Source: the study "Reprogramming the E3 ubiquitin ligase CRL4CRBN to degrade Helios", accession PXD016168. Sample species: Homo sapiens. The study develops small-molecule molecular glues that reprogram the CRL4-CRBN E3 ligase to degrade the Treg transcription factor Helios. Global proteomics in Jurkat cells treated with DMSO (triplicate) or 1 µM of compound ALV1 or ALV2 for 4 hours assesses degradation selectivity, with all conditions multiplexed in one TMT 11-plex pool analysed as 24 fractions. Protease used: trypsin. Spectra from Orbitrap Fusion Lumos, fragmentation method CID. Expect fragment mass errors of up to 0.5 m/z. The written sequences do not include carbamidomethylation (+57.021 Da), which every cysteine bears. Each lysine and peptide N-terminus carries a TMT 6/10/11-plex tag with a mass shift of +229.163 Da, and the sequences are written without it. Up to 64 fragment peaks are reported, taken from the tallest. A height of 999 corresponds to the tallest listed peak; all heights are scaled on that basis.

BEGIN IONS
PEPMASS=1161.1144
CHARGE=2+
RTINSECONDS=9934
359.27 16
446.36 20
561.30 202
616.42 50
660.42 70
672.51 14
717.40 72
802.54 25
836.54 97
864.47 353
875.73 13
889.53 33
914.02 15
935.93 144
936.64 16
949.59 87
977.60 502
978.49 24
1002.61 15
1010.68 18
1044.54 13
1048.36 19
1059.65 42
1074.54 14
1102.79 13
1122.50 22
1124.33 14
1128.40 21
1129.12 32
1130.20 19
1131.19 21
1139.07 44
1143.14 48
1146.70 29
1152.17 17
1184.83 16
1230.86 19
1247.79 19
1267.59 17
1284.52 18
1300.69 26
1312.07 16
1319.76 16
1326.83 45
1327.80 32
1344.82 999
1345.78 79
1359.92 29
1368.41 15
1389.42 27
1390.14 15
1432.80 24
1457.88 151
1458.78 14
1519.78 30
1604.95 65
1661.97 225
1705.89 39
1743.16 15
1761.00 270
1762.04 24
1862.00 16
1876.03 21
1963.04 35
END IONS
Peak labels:
  359.27 b1
  446.36 b2
  561.30 b3
  616.42 y5
  660.42 b4
  717.40 b5
  802.54 y7
  836.54 a6
  864.47 b6
  889.53 y8
  949.59 a7
  977.60 b7
  978.49 b7 13C
  1002.61 y9
  1059.65 y10
  1146.70 y11
  1319.76 b11
  1326.83 y13-18
  1344.82 y13
  1345.78 y13 13C
  1432.80 b12
  1457.88 y14
  1458.78 y14 13C
  1519.78 b13
  1604.95 y15
  1661.97 y16
  1705.89 b15
  1761.00 y17
  1762.04 y17 13C
  1876.03 y18
  1963.04 y19
Shortlist: {"ESDVGFIPTSGLSGENLITR": 0.99}
Modifications: only the fixed ones
Chemical formula: C98[13C]4H166N25[15N]O35
Matched intensity: 82%
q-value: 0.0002
Protein: HBS1-like protein (HBS1L, Q9Y450)
Species: Homo sapiens
Neutral mass: 2320.214 Da
Residues whose order the peaks leave open: P8-T9, G14-E15, N16-R20